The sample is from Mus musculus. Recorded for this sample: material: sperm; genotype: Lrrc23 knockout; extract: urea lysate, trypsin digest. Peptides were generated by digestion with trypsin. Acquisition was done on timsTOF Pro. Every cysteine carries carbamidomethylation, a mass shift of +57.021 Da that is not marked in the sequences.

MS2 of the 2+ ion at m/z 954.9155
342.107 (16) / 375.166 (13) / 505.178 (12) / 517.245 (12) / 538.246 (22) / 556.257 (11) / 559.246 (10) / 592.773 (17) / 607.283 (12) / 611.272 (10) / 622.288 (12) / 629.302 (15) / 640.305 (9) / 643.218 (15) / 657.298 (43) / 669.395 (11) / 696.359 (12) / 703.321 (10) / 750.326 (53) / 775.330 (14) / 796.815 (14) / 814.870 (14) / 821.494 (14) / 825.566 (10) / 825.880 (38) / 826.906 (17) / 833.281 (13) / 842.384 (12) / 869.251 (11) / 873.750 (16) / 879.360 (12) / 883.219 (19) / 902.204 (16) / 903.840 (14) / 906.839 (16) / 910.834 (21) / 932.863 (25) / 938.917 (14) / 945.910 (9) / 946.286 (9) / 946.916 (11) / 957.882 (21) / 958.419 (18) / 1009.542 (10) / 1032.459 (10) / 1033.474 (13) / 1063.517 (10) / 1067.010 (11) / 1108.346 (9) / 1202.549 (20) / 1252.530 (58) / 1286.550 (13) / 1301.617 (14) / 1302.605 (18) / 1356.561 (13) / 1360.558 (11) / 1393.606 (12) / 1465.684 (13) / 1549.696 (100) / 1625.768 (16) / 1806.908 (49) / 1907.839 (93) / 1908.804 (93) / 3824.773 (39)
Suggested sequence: EETPVTPFEESTEEER
Confidence: 0.90
Molecular formula: C80H121N19O35
Calculated mass: 1907.8272 Da
Explained intensity: 26%
Protein: Sperm surface protein Sp17 (Spa17, Q62252)
Residues: 94-109
Species: Mus musculus
Residues whose order the peaks leave open: P4-V5, P7-E9, S11-R16
Assignments:
1549.70  y13
1252.53  y10
750.33  y6
657.30  b6
825.88  y14²⁺
538.25  b5-H2O
879.36  y7
556.26  b5
945.91  prec-H2O²⁺